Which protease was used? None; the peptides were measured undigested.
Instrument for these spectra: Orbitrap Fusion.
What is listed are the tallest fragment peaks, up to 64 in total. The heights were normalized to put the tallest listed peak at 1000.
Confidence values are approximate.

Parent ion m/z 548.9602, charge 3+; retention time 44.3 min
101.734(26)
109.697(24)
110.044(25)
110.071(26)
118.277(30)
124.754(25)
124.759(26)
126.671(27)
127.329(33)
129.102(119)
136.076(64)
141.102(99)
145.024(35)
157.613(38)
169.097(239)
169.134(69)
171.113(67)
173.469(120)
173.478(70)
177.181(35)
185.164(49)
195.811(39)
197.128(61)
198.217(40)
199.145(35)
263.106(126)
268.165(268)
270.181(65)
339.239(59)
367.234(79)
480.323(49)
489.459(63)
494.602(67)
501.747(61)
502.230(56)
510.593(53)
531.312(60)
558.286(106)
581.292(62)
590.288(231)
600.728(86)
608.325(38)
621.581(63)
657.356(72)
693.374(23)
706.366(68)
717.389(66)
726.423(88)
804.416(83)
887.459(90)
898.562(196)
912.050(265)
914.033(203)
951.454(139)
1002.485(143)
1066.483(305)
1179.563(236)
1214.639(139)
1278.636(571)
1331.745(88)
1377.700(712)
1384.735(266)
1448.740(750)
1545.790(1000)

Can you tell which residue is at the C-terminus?
Aspartate, written D.

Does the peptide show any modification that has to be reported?
Yes, it has oxidation on M8.

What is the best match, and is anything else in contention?
1. VPAVVIDM[Oxidation]SGLREKD (99%)

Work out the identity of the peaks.
m/z 141.102: int. PA-CO
m/z 169.097: int. PA
m/z 169.134: a2
m/z 171.113: int. AV
m/z 197.128: b2
m/z 199.145: int. VV
m/z 268.165: b3
m/z 270.181: int. AVV
m/z 339.239: a4
m/z 367.234: b4
m/z 558.286: y10-CH4SO 2+
m/z 590.288: y10 2+
m/z 717.389: y6
m/z 804.416: y7
m/z 887.459: y8-CH4SO
m/z 951.454: y8
m/z 1002.485: y9-CH4SO
m/z 1066.483: y9
m/z 1179.563: y10
m/z 1214.639: y11-CH4SO
m/z 1278.636: y11
m/z 1377.700: y12
m/z 1384.735: y13-CH4SO
m/z 1448.740: y13
m/z 1545.790: y14

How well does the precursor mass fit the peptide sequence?
The error is +2.1 ppm relative to the theoretical m/z of 548.9590.

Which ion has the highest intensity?
Assignment for m/z 1545.790: y14, i.e. the last 14 residues (PAVVIDMSGLREKD), charge 1+.

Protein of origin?
Plastin-2 (LCP1, P13796), residues 315 to 329.

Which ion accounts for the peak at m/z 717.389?
The peak at m/z 717.389 is the ion y6, which here means the last 6 residues (GLREKD), charge 1+.